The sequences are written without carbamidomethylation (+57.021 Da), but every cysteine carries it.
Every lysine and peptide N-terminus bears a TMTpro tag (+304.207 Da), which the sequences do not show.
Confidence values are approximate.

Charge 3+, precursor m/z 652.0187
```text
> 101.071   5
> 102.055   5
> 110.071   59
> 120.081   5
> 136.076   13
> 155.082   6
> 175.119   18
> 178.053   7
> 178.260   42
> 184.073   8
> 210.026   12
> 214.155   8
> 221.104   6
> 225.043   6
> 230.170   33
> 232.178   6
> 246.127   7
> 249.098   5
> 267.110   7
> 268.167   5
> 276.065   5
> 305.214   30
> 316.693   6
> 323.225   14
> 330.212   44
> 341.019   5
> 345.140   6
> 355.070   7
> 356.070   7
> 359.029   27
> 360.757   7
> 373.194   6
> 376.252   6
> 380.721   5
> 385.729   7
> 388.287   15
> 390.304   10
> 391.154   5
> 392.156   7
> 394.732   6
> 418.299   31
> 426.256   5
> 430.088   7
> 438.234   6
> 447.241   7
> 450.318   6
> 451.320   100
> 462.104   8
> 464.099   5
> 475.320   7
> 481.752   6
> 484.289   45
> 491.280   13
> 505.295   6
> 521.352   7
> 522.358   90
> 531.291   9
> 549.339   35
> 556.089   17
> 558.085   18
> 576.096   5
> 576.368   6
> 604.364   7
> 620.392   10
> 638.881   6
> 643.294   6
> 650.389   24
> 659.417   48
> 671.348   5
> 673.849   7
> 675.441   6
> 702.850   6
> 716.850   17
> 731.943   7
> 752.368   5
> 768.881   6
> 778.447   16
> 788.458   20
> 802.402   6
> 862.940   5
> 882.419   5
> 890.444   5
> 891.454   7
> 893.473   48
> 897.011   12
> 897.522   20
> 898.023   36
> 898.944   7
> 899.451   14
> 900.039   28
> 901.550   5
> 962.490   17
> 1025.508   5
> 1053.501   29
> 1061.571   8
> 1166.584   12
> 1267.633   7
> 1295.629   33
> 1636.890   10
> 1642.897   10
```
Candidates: {"LMTQDCLEHAK": "near certain, 99%"}
PTMs: only the fixed ones
Chemical formula: C71[13C]14H142N18[15N]4O25S2
Calculated mass: 1953.0309 Da
Error: +1.7 ppm
Cleavages seen: 10 of 10
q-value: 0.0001
From protein: Coagulation factor VII (F7, P70375)
Position in protein: 346-356
Taxon: Mus musculus
Measured neutral mass: 1953.034 Da
Stretches of unproven order: none
Matched peaks:
451.320  y1 +K
522.358  y2 +A
659.417  y3 +H
330.212  y3^2+
788.458  y4 +E
394.732  y4^2+
901.550  y5 +L
1061.571  y6 +C
531.291  y6^2+
768.881  y10^2+
418.299  b1 +L
549.339  b2 +M
650.389  b3 +T
778.447  b4 +Q
893.473  b5 +D
1053.501  b6 +C
1166.584  b7 +L
1295.629  b8 +E
716.850  b9^2+ +H
752.368  b10^2+ +A
385.729  y4-H2O^2+
390.304  a1
1025.508  a6
1267.633  a8
249.098  internal EH-H2O
267.110  internal EH
276.065  internal DC
345.140  internal TQD
101.071  immonium Q
102.055  immonium E
110.071  immonium H
305.214  intact tag

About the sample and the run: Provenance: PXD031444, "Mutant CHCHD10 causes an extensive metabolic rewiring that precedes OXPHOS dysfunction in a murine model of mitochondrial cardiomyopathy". This sample is of Mus musculus origin. Recorded for this sample: material: heart. Protease used: trypsin. Instrument: Orbitrap Fusion Lumos (fragmentation by HCD).